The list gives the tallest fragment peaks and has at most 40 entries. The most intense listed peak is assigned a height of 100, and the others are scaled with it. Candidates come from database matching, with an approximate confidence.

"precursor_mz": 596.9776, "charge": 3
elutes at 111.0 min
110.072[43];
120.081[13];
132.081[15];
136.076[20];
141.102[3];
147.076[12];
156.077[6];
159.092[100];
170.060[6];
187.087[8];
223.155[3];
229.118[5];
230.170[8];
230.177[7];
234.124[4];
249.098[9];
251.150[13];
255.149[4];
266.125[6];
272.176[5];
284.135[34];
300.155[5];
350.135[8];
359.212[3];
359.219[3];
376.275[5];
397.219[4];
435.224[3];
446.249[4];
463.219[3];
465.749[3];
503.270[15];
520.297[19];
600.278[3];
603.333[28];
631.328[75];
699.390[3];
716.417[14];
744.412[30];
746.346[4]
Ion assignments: immonium H (110.072); immonium Y (136.076); y1 (147.076); immonium W (159.092); int LH-CO (223.155); int LD (229.118); intact tag (230.170); int LH (251.150); y2-H2O (266.125); y2 (284.135); int LDA (300.155); int DAY (350.135); b1 (359.212); y3 (397.219); b2 (446.249); int LDAY (463.219); b3 (503.270); a4 (603.333); b4 (631.328); a5 (716.417); b5 (744.412); y6 (746.346)
Rank 1: (tmt)-ESGQLWLDAYLHQ
ID confidence: near certain, 99%
PTMs: a TMT 6/10/11-plex tag on the N-terminus; Formula: C79[13C]4H122N19[15N]O24; Order not fixed by the main ion series: W6-L7, D8-Y10

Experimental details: organism=Homo sapiens. Sample details: run type: fraction series; material: cells; fraction: 4. The protease here was trypsin. Fragmentation by HCD; spectra measured on Q Exactive HF.